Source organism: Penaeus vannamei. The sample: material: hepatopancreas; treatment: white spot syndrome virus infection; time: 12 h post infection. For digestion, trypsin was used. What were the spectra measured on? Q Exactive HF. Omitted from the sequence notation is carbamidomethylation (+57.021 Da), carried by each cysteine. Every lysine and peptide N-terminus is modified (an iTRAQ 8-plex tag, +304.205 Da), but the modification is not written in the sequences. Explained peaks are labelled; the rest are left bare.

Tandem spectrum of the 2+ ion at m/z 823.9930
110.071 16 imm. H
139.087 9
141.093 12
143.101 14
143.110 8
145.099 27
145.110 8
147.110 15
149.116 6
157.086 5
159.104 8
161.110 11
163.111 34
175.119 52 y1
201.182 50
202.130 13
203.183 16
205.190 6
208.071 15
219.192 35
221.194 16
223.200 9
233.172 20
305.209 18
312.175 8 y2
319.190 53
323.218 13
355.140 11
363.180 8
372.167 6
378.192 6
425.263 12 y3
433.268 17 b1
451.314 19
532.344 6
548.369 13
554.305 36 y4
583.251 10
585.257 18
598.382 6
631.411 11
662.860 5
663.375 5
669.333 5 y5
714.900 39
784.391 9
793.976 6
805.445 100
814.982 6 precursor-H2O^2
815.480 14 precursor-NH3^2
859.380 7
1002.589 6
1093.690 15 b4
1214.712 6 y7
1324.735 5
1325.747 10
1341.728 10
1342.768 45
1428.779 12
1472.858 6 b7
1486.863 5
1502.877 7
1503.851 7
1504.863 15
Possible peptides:
1) QKLDELHR (99%)
Precursor error: -0.6 ppm | Share of listed intensity explained: 19% | Cleavages seen: 6 of 7 | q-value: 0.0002 | Source protein: Spectrin alpha chain (C7M84_018870, A0A3R7LUE4) | Location: 126-133 | Protein's organism: Penaeus vannamei | Precursor neutral mass: 1645.971 Da